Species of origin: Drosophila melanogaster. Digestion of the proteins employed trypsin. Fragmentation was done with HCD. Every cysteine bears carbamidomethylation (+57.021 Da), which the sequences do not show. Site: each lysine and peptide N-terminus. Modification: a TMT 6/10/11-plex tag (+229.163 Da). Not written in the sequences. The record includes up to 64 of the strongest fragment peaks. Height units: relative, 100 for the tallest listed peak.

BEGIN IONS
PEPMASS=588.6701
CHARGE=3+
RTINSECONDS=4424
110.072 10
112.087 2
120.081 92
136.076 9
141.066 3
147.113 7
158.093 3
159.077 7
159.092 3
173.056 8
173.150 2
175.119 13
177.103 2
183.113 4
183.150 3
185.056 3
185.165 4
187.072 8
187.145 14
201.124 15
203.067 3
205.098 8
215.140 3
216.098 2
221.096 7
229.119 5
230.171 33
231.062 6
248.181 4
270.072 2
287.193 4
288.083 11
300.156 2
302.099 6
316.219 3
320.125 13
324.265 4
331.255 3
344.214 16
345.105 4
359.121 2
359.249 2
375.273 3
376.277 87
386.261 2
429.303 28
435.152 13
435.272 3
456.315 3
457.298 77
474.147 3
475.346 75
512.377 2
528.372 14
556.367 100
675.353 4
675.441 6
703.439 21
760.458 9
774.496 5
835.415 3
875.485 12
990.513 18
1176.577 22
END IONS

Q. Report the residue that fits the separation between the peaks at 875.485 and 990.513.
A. gap=115.028; residue=aspartate (D); residue mass=115.027

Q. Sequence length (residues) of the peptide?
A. The peptide has 13 residues.

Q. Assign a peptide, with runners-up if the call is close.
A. GGIVFGDDADLVK (prob. 99%)

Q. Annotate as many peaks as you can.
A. 120.081 -> immonium F, 159.077 -> DA-CO internal, 173.056 -> GD internal, 177.103 -> FG-CO internal, 187.072 -> DA internal, 201.124 -> DL-CO internal, 203.067 -> DD-CO internal, 205.098 -> FG internal, 229.119 -> DL internal, 230.171 -> tag ion, 231.062 -> DD internal, 287.193 -> b1, 288.083 -> GDD internal, 300.156 -> ADL internal, 302.099 -> DDA internal, 316.219 -> a2, 320.125 -> FGD internal, 344.214 -> b2, 359.121 -> GDDA internal, 359.249 -> y1-NH3, 376.277 -> y1, 429.303 -> a3, 435.152 -> FGDD internal, 457.298 -> b3, 475.346 -> y2, 528.372 -> a4, 556.367 -> b4, 675.441 -> a5, 703.439 -> b5, 760.458 -> b6, 774.496 -> y5, 875.485 -> b7, 990.513 -> b8, 1176.577 -> b10

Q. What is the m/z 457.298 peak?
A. m/z 457.298 is assigned as b3, that is, the first 3 residues (GGI), charge 1+.

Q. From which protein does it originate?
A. Heat shock protein 60A (Hsp60A, O02649), residues 317 to 329.

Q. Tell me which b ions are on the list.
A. b1, b2, b3, b4, b5, b6, b7, b8 and b10.